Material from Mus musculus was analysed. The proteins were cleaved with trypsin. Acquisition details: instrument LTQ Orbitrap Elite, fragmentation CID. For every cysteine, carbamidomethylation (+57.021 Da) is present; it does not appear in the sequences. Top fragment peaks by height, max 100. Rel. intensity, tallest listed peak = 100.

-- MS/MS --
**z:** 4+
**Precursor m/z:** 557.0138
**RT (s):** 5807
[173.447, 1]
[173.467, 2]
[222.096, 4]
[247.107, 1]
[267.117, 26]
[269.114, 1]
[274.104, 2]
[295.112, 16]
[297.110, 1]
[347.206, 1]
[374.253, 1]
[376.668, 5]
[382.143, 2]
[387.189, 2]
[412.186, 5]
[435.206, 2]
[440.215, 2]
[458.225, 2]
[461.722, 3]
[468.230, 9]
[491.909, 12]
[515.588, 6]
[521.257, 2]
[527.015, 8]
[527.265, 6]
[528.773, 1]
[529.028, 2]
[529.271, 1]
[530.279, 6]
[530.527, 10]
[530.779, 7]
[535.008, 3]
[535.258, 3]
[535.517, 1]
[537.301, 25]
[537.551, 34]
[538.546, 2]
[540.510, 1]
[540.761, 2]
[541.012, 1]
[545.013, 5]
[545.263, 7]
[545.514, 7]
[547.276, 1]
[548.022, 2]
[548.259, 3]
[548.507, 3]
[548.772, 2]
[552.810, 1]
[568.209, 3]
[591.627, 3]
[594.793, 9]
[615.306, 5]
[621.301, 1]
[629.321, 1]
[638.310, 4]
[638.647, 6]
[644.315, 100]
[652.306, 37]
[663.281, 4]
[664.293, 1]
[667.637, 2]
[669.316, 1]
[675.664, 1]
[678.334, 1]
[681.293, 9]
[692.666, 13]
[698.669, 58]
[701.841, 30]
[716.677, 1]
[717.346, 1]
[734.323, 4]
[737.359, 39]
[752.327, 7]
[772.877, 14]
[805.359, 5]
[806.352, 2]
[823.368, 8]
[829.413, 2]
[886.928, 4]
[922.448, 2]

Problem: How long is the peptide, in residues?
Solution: Peptide length = 20 residues.

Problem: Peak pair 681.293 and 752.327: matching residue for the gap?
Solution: The distance between the peaks is 71.034, which fits the residue mass of alanine (A), 71.037.

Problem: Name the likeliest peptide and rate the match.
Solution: MYSADLAAVDFQHASEDARK (prob. 99%)

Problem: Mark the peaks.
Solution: 267.117 (a2+); 274.104 (internal SAD); 295.112 (b2+); 374.253 (y3+); 382.143 (b3+); 387.189 (internal SADL); 435.206 (y11+++); 468.230 (y12+++); 491.909 (y13+++); 515.588 (y14+++); 521.257 (y9++); 568.209 (b5+); 591.627 (y16+++); 594.793 (y10++); 615.306 (y17+++); 644.315 (y18+++); 652.306 (y11++); 663.281 (b6-H2O+); 681.293 (b6+); 698.669 (y19+++); 701.841 (y12++); 734.323 (b7-H2O+); 737.359 (y13++); 752.327 (b7+); 772.877 (y14++); 805.359 (b8-H2O+); 823.368 (b8+); 829.413 (y15++); 886.928 (y16++)

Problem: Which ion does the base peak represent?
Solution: That peak, m/z 644.315, is y18+++: the last 18 residues (SADLAAVDFQHASEDARK), charge 3+.

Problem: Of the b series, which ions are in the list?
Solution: b2, b3, b5, b6, b7 and b8.